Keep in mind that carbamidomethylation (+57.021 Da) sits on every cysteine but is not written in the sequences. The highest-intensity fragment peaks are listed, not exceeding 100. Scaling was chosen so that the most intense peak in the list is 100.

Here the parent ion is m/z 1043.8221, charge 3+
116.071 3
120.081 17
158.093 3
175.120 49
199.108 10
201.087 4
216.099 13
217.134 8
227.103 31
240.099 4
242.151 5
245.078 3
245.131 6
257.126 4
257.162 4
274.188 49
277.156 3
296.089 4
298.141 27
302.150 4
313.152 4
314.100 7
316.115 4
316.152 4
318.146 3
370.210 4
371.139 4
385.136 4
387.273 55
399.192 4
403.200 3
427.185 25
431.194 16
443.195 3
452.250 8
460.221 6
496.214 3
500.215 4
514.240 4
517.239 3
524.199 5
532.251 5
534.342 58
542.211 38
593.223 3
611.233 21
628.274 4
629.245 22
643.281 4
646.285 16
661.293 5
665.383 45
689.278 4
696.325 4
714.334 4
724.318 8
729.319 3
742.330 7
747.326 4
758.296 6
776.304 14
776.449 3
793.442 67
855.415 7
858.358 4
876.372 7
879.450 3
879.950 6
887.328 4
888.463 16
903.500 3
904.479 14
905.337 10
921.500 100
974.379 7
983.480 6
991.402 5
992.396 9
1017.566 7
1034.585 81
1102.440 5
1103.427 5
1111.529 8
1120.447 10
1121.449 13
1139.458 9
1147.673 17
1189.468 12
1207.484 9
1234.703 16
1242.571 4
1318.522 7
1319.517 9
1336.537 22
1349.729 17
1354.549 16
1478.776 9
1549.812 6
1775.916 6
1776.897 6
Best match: TNPFGETEDESFPEAEDSLLQQMFIVR
Est. probability: 0.99
Modifications: none
Chemical formula: C137H205N33O49S
Theoretical neutral mass: 3128.4285 Da
Precursor mass error: +5.1 ppm
Protein match: DCC-interacting protein 13-beta (APPL2, Q8NEU8)
Protein positions: 471-497
Organism: Homo sapiens
Neutral mass: 3128.444 Da
Order not fixed by the main ion series: T1-N2, P13-E14
Ions assigned: 120.08 = F immonium, 158.09 = y1-NH3, 175.12 = y1, 199.11 = int PE-CO, 201.09 = int EA, 216.10 = b2, 217.13 = int PF-CO, 227.10 = int PE, 242.15 = int LQ, 245.08 = int ED, 245.13 = int PF, 257.13 = int QQ, 257.16 = y2-NH3, 274.19 = y2, 298.14 = int PEA, 302.15 = int PFG, 313.15 = b3, 316.12 = int AED, 316.15 = int DSL, 370.21 = int LQQ, 387.27 = y3, 427.19 = int PEAE, 431.19 = int PFGE, 443.20 = b4-NH3, 460.22 = b4, 500.22 = b5-NH3, 517.24 = b5, 534.34 = y4, 542.21 = int PEAED, 628.27 = b6-H2O, 629.25 = int PEAEDS, 646.29 = b6, 665.38 = y5, 729.32 = b7-H2O, 747.33 = b7, 793.44 = y6, 858.36 = b8-H2O, 876.37 = b8, 879.45 = y15-H2O²⁺, 879.95 = y15-NH3²⁺, 888.46 = y15²⁺, 904.48 = y7-NH3, 921.50 = y7, 974.38 = b9-NH3, 991.40 = b9, 1017.57 = y8-NH3, 1034.59 = y8, 1102.44 = b10-H2O, 1103.43 = b10-NH3, 1120.45 = b10, 1121.45 = b10+i, 1147.67 = y9, 1189.47 = b11-H2O, 1207.48 = b11, 1234.70 = y10, 1336.54 = b12-H2O, 1349.73 = y11, 1354.55 = b12, 1478.78 = y12, 1549.81 = y13, 1775.92 = y15

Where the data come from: Sample species: Homo sapiens. Enzymatic digestion was performed using trypsin. Precursor fragmentation: HCD.